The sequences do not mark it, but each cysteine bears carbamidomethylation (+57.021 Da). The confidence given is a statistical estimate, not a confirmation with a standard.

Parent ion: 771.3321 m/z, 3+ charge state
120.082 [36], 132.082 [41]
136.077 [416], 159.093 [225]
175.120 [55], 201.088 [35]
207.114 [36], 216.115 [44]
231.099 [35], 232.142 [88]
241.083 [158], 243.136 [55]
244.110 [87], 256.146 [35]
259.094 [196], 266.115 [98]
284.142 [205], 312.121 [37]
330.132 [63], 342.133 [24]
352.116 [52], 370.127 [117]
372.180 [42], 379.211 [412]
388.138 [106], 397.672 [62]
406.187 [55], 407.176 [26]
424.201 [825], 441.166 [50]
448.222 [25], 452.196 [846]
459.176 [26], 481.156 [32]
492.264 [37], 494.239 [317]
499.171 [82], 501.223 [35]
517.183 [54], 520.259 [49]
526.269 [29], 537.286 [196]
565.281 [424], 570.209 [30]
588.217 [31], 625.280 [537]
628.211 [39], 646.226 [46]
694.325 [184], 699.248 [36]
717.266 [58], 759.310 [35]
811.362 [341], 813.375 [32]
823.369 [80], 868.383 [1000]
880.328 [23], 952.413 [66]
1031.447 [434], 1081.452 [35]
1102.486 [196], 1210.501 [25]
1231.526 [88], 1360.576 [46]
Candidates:
1) [Gln->pyro-Glu]-QGPWLEEEEEAYGWMDFGR (99%)
Mods: cyclisation to pyroglutamate on the N-terminus | Formula: C105H138N24O34S | Matched intensity: 92% | Protein's organism: Homo sapiens | Precursor neutral mass: 2310.974 Da | Order taken from the database: Q1-P3
Peak labels:
immonium F 120.082
immonium Y 136.077
immonium W 159.093
y1 175.120
internal-EA 201.088
internal-GW-CO 216.115
internal-EE-CO 231.099
y2 232.142
internal-EE-H2O 241.083
internal-LE 243.136
internal-GW 244.110
internal-PW-CO 256.146
internal-EE 259.094
b3 266.115
internal-PW 284.142
internal-EEA-H2O 312.121
internal-EEA 330.132
internal-EEE-H2O 370.127
internal-LEE 372.180
y3 379.211
internal-EEE 388.138
y6-NH3++ 397.672
y6++ 406.187
internal-YGW 407.176
a4 424.201
b4 452.196
internal-EEEA 459.176
y4 494.239
internal-LEEE 501.223
internal-EEEE 517.183
internal-PWLE 526.269
a5 537.286
b5 565.281
y5 625.280
b6 694.325
y6 811.362
b7 823.369
y7 868.383
b8 952.413
y8 1031.447
b9 1081.452
y9 1102.486
b10 1210.501
y10 1231.526
y11 1360.576

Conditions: The sample material stems from Homo sapiens. Digest: trypsin. The fragments were produced by HCD.